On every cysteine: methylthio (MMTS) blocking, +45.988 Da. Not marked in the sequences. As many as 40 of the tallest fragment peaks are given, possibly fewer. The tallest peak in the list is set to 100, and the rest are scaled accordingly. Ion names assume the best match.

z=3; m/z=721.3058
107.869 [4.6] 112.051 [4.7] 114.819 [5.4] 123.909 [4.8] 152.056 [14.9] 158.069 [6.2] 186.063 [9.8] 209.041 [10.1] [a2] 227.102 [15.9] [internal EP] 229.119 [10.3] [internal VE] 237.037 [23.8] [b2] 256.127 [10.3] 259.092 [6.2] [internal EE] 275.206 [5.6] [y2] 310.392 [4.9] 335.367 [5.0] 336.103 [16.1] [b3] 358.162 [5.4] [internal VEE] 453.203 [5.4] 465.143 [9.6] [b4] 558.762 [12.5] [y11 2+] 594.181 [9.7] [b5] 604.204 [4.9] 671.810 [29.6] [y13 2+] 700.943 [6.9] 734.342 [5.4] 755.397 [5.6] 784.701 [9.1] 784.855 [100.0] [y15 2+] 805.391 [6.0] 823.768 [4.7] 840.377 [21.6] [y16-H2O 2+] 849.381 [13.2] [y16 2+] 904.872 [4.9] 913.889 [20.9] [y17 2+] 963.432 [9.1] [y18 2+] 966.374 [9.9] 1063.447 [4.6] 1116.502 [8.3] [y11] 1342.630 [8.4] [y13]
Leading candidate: SCVEEPEPEPEAAEGDGDKK, 90%
Modifications: only the fixed ones
Elemental formula: C87H136N22O38S2
Mass error: +5.9 ppm
Matched intensity: 71%
Cleavages seen: 7 of 19
From protein: Hepatoma-derived growth factor (HDGF, P51858)
Location: 107-126
Species: Homo sapiens

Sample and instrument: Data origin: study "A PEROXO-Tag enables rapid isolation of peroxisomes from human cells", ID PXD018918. The origin of the sample is Homo sapiens. Sample conditions: strain: HEK293T; material: whole-cell lysate; extract: none (whole-cell digest); pool: Control-PEROXO and HA-PEROXO cells combined, high pH fractionated. The protease used was trypsin. MS used: Q Exactive HF-X.